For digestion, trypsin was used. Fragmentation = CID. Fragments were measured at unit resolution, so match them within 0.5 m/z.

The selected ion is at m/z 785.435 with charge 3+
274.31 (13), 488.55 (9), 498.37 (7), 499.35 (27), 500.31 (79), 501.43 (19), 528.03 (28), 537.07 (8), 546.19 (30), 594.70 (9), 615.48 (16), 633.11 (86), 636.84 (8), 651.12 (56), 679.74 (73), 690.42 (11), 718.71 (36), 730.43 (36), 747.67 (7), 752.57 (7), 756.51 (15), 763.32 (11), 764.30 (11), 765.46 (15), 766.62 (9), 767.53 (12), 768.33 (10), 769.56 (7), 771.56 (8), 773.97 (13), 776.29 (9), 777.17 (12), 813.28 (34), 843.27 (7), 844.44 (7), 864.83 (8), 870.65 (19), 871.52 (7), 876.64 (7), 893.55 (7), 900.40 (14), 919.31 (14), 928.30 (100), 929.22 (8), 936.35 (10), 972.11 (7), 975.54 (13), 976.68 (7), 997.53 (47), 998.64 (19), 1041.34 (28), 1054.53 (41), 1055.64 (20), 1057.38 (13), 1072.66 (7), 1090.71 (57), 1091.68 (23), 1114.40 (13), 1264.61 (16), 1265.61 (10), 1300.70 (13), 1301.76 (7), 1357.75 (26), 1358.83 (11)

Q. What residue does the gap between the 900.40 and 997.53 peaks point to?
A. Observed 97.13, residue mass 97.05, matched to proline (P).

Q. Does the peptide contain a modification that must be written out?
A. No, there is none to report.

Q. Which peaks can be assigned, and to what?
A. y2 = 274.31 | b9^2+ = 488.55 | y4 = 500.31 | y4 iso1 = 501.43 | y10^2+ = 528.03 | b10^2+ = 546.19 | b11^2+ = 594.70 | y5 = 615.48 | y12^2+ = 633.11 | b12^2+ = 651.12 | b13^2+ = 679.74 | y13^2+ = 690.42 | y6 = 730.43 | b15-H2O^2+ = 747.67 | b15^2+ = 756.51 | b7 = 763.32 | b16^2+ = 813.28 | y7 = 843.27 | y16^2+ = 864.83 | b17^2+ = 870.65 | b8 = 876.64 | y8 = 900.40 | b18-H2O^2+ = 919.31 | b18^2+ = 928.30 | y18^2+ = 972.11 | b9 = 975.54 | y9 = 997.53 | y9 iso1 = 998.64 | b20^2+ = 1041.34 | y10 = 1054.53 | y10 iso1 = 1055.64 | y20^2+ = 1057.38 | b10-H2O = 1072.66 | b10 or b21^2+ = 1090.71 | y12 = 1264.61 | y12 iso1 = 1265.61 | b12 = 1300.70 | b12 iso1 = 1301.76 | b13 = 1357.75 | b13 iso1 = 1358.83

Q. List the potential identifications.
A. KLGLVDHLVDPLGPGIDDPEVR
ID confidence: fairly high

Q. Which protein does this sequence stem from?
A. Trifunctional enzyme subunit alpha, mitochondrial (CGI_10023439, K1QSX8), residues 1590 to 1611; number of other genes with the same peptide: 2.

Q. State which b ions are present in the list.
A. b7, b8, b9, b10, b11, b12, b13, b15, b16, b17, b18 and b20.